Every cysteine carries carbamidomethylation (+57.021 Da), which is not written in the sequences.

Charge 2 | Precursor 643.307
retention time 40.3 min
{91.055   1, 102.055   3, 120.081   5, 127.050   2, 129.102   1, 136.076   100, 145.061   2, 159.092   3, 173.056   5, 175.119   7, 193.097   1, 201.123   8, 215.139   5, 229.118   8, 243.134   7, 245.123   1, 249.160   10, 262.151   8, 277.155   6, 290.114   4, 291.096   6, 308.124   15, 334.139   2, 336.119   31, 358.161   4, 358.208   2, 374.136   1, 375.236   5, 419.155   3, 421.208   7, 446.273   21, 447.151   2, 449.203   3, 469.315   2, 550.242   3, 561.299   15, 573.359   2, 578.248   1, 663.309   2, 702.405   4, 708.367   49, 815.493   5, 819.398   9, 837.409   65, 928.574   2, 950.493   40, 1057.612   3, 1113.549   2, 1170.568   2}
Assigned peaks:
- 175.12: y1 +R
- 262.15: y2 +S
- 375.24: y3 +L
- 446.27: y4 +A
- 561.30: y5 +D
- 708.37: y6 +F
- 837.41: y7 +E
- 950.49: y8 +L
- 1113.55: y9 +Y
- 1170.57: y10 +G
- 173.06: b2 +N(+0.98)G
- 336.12: b3 +Y
- 449.20: b4 +L
- 578.25: b5 +E
- 245.12: y2-NH3
- 358.21: y3-NH3
- 819.40: y7-H2O
- 145.06: a2
- 308.12: a3
- 421.21: a4
- 201.12: internal LS
- 215.14: internal LE-CO
- 243.13: internal LE
- 249.16: internal YL-CO
- 277.16: internal YL
- 334.14: internal FDA
- 102.06: immonium E
- 120.08: immonium F
- 136.08: immonium Y
Plausible peptides:
* N(+0.98)GYLEFDALSR (prob. 0.99)
Chemical formula: C57H84N14O20
Monoisotopic mass: 1284.5986 Da
Bond coverage: 10 of 10
Protein match: E3 UFM1-protein ligase 1 (UFL1, O94874)
Species: Homo sapiens
Order not shown by the fragments: none

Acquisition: The sample originates from Homo sapiens. The sample: run type: fraction series; strain: Hep3B; material: cells; health: hepatocellular carcinoma; method: Q Exactive, data-dependent LC-MS/MS; fraction: fraction 2. Acquired with HCD fragmentation.